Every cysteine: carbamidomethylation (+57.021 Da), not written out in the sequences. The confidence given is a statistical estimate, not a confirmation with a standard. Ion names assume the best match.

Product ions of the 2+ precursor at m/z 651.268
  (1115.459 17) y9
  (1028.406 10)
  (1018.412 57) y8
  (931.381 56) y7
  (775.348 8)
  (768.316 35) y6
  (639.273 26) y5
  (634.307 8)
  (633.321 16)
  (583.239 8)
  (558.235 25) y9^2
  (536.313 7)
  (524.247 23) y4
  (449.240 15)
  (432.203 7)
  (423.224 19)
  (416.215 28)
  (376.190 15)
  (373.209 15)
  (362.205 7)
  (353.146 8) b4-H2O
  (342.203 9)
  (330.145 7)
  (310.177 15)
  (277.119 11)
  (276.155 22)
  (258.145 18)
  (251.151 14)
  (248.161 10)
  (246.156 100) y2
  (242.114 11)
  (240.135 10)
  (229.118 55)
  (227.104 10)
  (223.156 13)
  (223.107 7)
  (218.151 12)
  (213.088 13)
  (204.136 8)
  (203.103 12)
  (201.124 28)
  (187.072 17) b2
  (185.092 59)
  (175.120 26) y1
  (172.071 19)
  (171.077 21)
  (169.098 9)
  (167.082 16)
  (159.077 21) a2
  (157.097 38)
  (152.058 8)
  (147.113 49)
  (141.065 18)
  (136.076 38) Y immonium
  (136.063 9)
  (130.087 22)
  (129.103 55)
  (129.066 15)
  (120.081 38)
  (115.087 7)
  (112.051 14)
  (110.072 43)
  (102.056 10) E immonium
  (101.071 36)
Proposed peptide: ADPSYEDYDAR, 0.99
Chemical formula: C55H76N14O23; Share of listed intensity explained: 33%; Bond coverage: 8 of 10; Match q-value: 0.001; Measured neutral mass: 1300.521 Da; Order not fixed by the main ion series: A1-D2, Y8-D9

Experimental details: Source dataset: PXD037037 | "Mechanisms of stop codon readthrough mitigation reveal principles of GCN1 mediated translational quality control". Species listed for the study: Caenorhabditis elegans and Homo sapiens. Enzyme: trypsin. Which instrument and fragmentation? Q Exactive HF and HCD.